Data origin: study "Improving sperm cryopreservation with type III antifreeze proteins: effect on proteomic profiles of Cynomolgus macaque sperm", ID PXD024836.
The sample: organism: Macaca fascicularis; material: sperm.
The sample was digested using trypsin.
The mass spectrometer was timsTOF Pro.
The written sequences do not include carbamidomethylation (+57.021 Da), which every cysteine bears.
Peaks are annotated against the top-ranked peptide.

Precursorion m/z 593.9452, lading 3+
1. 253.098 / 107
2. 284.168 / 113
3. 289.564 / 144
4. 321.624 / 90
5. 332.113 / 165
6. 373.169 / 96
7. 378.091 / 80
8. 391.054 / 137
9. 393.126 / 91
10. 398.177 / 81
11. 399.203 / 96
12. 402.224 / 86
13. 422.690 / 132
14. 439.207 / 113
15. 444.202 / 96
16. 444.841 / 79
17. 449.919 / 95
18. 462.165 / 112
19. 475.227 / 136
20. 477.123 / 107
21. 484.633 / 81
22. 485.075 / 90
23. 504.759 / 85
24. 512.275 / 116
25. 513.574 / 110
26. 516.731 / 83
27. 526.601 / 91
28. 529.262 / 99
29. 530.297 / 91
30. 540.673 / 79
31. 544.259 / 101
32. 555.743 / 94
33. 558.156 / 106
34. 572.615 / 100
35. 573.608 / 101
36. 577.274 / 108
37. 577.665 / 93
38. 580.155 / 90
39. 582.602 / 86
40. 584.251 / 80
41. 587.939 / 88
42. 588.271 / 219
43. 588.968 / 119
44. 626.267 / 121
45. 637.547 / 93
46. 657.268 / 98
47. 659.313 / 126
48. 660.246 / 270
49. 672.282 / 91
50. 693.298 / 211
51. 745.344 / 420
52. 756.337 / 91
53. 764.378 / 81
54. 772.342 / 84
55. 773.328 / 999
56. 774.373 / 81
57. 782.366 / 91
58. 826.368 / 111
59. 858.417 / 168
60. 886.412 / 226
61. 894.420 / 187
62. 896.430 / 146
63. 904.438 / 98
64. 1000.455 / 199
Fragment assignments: [(284.17, "y2"), (321.62, "b6-H2O++"), (512.28, "y4"), (587.94, "p-H2O+++"), (588.27, "p-NH3+++"), (626.27, "b11-NH3++"), (660.25, "b6"), (773.33, "b7"), (782.37, "y13++"), (858.42, "a8"), (886.41, "b8"), (894.42, "y7"), (1000.46, "b9")]
Peptide: DTDRDGIINMHDLHK
Reliability: high, 99%
Modified residues: none
Formula: C73H118N24O26S
Theoretical neutral mass: 1778.8370 Da
Mass error: -13.0 ppm
Matched intensity: 34%
Bonds covered: 7 of 14
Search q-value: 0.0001
Measured neutral mass: 1778.814 Da
Peptide ends: one end was not made by the enzyme